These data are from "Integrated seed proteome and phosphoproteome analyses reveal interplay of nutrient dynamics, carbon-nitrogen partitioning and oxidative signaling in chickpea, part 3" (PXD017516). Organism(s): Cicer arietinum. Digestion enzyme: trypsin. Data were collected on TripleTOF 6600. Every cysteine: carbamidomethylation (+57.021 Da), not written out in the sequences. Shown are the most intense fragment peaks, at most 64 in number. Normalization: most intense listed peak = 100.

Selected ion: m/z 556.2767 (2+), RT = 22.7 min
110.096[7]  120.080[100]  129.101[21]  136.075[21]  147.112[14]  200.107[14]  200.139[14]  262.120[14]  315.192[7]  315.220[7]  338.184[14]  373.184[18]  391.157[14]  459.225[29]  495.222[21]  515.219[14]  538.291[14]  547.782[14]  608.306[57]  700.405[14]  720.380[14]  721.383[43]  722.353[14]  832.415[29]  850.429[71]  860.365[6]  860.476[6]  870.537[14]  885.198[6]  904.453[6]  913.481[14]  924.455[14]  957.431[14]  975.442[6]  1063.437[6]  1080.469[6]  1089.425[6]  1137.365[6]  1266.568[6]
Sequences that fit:
1. FNEIICSTK 99%
Formula: C48H78N12O16S
Calculated mass: 1110.5379 Da
Precursor mass error: +0.8 ppm
Intensity explained: 53%
Bond coverage: 5 of 8
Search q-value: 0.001
Precursor neutral mass: 1110.539 Da
Ions assigned: {"F immonium": 120.08, "y1-H2O": 129.10, "y1": 147.11, "b2": 262.12, "b3": 391.16, "y4": 495.22, "y5": 608.31, "y6": 721.38, "y7-H2O": 832.42, "y7": 850.43}